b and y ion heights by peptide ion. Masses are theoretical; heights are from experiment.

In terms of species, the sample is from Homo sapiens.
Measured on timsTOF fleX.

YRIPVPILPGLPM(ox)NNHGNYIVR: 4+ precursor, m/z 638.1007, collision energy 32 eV
722.362 44 y12++
799.399 66 y14++
839.514 19 b7
846.469 18 b15++
855.941 100 y15++
952.598 41 b8
1010.543 38 y18++

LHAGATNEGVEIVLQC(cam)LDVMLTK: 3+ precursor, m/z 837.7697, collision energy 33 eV
851.401 63 b9
923.986 14 y16++
950.469 56 b10
960.978 100 b18++
979.495 58 y8
1010.512 43 b19++
1031.532 80 y18++
1076.032 75 b20++
1079.512 78 b11
1107.554 35 y9
1192.596 31 b12

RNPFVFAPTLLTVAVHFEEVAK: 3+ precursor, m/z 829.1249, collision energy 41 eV
859.431 92 y7
958.499 82 y8
1029.536 48 y9
1030.547 100 b9
1085.078 35 b19++
1128.605 38 y10
1134.612 62 b20++

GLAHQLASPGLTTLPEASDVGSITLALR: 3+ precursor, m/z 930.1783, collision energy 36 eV
929.578 10 y9
930.479 100 b19++
980.013 65 b20++
1006.057 38 y20++
1045.579 42 b11
1052.039 21 b22++
1108.582 74 b23++

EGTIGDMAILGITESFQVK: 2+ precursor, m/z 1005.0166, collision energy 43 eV
573.251 14 b6
704.292 8 b7
838.430 15 y7
888.413 15 b9
951.515 12 y8
1001.497 65 b10
1008.536 100 y9
1058.519 9 b11
1121.620 37 y10
1171.603 12 b12
1234.704 11 y11

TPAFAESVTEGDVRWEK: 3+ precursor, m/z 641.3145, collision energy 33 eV
704.325 32 b7
862.418 75 y15++
889.453 67 y7
904.441 87 b9
910.944 95 y16++
1018.495 100 y8
1033.484 18 b10
1119.543 71 y9
1205.532 30 b12

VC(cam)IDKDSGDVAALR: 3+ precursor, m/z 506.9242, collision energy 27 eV
875.393 100 b8
903.453 59 y9
990.420 54 b9
1031.548 70 y10
1089.488 43 b10

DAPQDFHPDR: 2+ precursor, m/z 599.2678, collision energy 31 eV
527.210 100 b5
674.278 41 b6
811.337 32 b7
914.411 18 y7
1011.464 95 y8
1082.501 66 y9

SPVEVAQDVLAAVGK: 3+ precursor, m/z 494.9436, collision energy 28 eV
826.394 91 b8
925.463 100 b9
971.552 67 y10
1038.547 100 b10
1070.620 74 y11